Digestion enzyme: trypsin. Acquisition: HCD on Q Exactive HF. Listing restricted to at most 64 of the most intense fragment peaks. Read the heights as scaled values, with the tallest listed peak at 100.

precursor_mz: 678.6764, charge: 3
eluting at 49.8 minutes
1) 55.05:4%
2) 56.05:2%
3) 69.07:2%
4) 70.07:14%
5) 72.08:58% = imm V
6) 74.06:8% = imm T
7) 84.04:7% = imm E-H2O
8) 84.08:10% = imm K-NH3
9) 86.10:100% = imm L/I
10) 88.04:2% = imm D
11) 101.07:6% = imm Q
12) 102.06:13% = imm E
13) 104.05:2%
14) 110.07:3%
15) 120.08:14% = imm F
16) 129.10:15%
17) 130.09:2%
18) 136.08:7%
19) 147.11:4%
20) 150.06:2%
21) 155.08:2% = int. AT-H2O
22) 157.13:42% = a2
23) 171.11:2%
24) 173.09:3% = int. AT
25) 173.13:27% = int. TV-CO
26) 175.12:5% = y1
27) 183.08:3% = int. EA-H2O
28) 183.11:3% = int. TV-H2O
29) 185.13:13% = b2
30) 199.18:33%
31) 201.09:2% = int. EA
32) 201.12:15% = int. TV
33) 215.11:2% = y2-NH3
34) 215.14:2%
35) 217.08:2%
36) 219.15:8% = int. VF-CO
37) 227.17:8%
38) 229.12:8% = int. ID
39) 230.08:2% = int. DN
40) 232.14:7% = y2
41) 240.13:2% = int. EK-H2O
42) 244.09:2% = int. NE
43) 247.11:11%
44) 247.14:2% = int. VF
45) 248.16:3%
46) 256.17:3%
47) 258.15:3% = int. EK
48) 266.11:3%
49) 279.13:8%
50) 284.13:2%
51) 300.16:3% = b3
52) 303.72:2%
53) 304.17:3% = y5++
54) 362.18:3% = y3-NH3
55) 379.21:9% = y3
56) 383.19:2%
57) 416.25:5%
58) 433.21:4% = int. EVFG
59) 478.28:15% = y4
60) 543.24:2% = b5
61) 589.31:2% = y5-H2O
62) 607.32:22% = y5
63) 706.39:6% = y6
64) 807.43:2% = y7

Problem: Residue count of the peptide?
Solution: It contains 18 residues.

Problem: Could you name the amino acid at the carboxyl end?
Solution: Residue: arginine (R).

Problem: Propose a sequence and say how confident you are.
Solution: AIDNEKQEVEATVEVFGR, probability 99%

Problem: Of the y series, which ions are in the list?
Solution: y1, y2, y3, y4, y5, y6 and y7.

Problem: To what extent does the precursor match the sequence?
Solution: Error in ppm: +0.4 (calculated m/z 678.6761).